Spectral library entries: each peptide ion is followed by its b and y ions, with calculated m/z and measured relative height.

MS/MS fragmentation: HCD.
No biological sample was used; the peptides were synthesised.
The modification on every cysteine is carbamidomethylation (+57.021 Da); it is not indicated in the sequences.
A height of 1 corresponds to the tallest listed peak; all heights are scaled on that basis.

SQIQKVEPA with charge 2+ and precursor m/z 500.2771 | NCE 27
187.108 : 1.000 <y2>
216.098 : 0.665 <b2>
316.150 : 0.027 <y3>
329.182 : 0.083 <b3>
392.732 : 0.043 <y7++>
407.227 : 0.019 <b7++>
415.219 : 0.004 <y4>
455.753 : 0.020 <b8++>
456.761 : 0.008 <y8++>
457.241 : 0.051 <b4>
543.314 : 0.098 <y5>
585.336 : 0.033 <b5>
671.372 : 0.244 <y6>
684.404 : 0.128 <b6>
784.456 : 0.457 <y7>
813.446 : 0.664 <b7>

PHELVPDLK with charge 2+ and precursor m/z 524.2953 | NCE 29
147.113 : 0.611 <y1>
235.119 : 0.795 <b2>
260.197 : 1.000 <y2>
364.162 : 0.222 <b3>
407.239 : 0.061 <y7++>
472.277 : 0.366 <y4>
475.769 : 0.946 <y8++>
477.246 : 0.222 <b4>
571.345 : 0.113 <y5>
576.314 : 0.438 <b5>
684.429 : 0.111 <y6>
788.394 : 0.348 <b7>
813.472 : 0.394 <y7>

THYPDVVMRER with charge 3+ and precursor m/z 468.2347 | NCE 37
175.119 : 0.234 <y1>
239.114 : 0.650 <b2>
296.155 : 0.013 <y4++>
304.162 : 0.047 <y2>
345.689 : 0.036 <y5++>
357.166 : 0.004 <b6++>
395.224 : 0.762 <y6++>
402.177 : 0.149 <b3>
452.737 : 0.102 <y7++>
460.263 : 0.017 <y3>
499.230 : 0.004 <b4>
501.263 : 1.000 <y8++>
582.795 : 0.550 <y9++>
591.303 : 0.053 <y4>
614.257 : 0.012 <b5>
651.325 : 0.004 <y10++>
690.372 : 0.059 <y5>
713.325 : 0.013 <b6>
789.440 : 0.032 <y6>
904.467 : 0.049 <y7>
1001.520 : 0.023 <y8>

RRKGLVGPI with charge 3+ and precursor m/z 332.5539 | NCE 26
132.102 : 0.001 <y1>
221.156 : 0.001 <b3++>
229.155 : 0.028 <y2>
249.667 : 0.002 <b4++>
286.176 : 0.004 <y3>
306.209 : 0.007 <b5++>
313.210 : 0.001 <b2>
355.743 : 0.016 <b6++>
384.254 : 1.000 <b7++>
432.780 : 0.013 <b8++>
498.326 : 0.001 <b4>
498.329 : 0.001 <y5>
611.410 : 0.002 <b5>

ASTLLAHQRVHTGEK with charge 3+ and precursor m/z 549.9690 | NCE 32
147.113 : 0.071 <y1>
159.076 : 0.118 <b2>
260.124 : 0.057 <b3>
276.155 : 0.006 <y2>
333.177 : 0.055 <y3>
373.208 : 0.039 <b4>
413.730 : 0.009 <y7++>
434.225 : 0.103 <y4>
477.759 : 0.069 <y8++>
486.292 : 0.007 <b5>
489.778 : 0.008 <b9++>
546.289 : 0.271 <y9++>
571.283 : 0.042 <y5>
581.807 : 0.688 <y10++>
607.841 : 0.009 <b11++>
638.349 : 1.000 <y11++>
658.365 : 0.010 <b12++>
670.352 : 0.022 <y6>
686.876 : 0.022 <b13++>
694.891 : 0.618 <y12++>
745.415 : 0.612 <y13++>
751.397 : 0.041 <b14++>
788.931 : 0.305 <y14++>
826.453 : 0.031 <y7>
954.512 : 0.052 <y8>
1091.570 : 0.036 <y9>
1162.608 : 0.027 <y10>

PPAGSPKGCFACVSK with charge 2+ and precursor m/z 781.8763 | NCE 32
147.113 : 0.132 <y1>
195.113 : 0.042 <b2>
234.145 : 0.514 <y2>
266.150 : 0.057 <b3>
323.171 : 0.040 <b4>
333.213 : 0.190 <y3>
410.203 : 0.349 <b5>
493.244 : 0.192 <y4>
535.758 : 0.042 <b11++>
564.281 : 0.063 <y5>
615.773 : 0.268 <b12++>
635.351 : 0.051 <b7>
665.308 : 0.136 <b13++>
684.824 : 0.071 <y13++>
708.824 : 0.067 <b14++>
733.350 : 1.000 <y14++>
928.402 : 0.168 <y8>
999.472 : 0.063 <b10>
1070.509 : 0.217 <b11>
1153.549 : 0.512 <y10>
1230.539 : 0.149 <b12>
1297.603 : 0.067 <y12>
1329.608 : 0.178 <b13>
1368.640 : 0.222 <y13>
1465.693 : 0.192 <y14>